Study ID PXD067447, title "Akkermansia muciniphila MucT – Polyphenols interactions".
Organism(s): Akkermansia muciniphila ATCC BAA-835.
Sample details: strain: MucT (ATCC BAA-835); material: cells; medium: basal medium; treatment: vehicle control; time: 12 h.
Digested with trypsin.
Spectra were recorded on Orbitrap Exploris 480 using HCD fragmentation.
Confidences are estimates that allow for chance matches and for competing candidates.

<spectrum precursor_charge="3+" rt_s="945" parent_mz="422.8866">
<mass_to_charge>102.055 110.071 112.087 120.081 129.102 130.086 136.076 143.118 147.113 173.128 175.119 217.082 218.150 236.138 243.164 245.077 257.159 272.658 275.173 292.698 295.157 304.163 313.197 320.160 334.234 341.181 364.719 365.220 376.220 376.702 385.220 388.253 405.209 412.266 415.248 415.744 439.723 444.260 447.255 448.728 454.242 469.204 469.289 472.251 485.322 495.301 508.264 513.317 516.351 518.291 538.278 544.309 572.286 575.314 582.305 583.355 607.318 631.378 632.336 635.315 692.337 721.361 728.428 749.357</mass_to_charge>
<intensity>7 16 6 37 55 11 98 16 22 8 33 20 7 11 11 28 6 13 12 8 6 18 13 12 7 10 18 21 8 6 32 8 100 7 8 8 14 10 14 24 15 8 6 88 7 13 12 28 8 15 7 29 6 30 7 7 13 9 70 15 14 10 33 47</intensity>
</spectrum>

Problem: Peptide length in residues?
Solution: Length: 11 residues.

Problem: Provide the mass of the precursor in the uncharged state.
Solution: It comes to 1265.638 Da, via (m/z − 1.00728) × 3.

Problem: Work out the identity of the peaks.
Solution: 405.209: y3; 136.076: Imm-Y; 472.251: b4; 632.336: y6; 749.357: b7; 175.119: y1; 385.220: b3; 575.314: y5; 304.163: y2; 454.242: b4-18; 635.315: b5; 518.291: y4; 692.337: b6; 607.318: a5; 444.260: a4; 721.361: a7; 102.055: Imm-E; 112.087: Imm-R-17

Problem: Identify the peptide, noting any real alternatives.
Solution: RIDSYGGITER
Est. probability: 0.99
Alternative assignments: -
Further peaks fit a co-eluting peptide: GVRVTVDETPDKIGAK [z=4] - 147.113: y1; 218.150: y2; 275.173: y3; 313.197: b3; 388.253: y4; 412.266: b4; 513.317: b5; 516.351: y5; 631.378: y6; 728.428: y7